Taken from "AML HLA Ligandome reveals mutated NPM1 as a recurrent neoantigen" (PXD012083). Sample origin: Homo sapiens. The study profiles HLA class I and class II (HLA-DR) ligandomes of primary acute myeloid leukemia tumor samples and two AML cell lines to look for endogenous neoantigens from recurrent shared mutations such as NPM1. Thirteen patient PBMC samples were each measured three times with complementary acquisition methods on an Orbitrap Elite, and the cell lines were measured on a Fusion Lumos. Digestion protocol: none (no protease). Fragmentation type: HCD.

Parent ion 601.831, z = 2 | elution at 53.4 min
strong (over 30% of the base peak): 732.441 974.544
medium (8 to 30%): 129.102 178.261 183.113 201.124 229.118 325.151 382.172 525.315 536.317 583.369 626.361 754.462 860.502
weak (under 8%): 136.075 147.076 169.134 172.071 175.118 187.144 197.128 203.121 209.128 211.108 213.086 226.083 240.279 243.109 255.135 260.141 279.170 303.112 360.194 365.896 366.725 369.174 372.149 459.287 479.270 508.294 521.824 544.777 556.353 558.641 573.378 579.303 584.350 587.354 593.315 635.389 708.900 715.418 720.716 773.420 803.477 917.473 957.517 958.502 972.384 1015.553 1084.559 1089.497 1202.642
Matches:
1. EVNGAPVYVVR, 99%
Modifications: none
Elemental formula: C54H87N15O16
Calculated mass: 1201.6455 Da
Explained intensity: 56%
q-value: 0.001
Source protein: Phospholipid-transporting ATPase IF (ATP11B, Q9Y2G3)
Position in protein: 118-128
Organism: Homo sapiens
Observed mass: 1201.647 Da
Marked peaks:
175.118  y1+
536.317  y4+
635.389  y5+
732.441  y6+
366.725  y6++
803.477  y7+
860.502  y8+
974.544  y9+
229.118  b2+
715.418  y6-NH3+
957.517  y9-NH3+
211.108  b2-H2O+
325.151  b3-H2O+
382.172  b4-H2O+
201.124  a2+
593.315  p-NH3++
169.134  PV-CO internal
172.071  NG internal
197.128  PV internal
243.109  NGA internal
360.194  PVY internal
136.075  immonium Y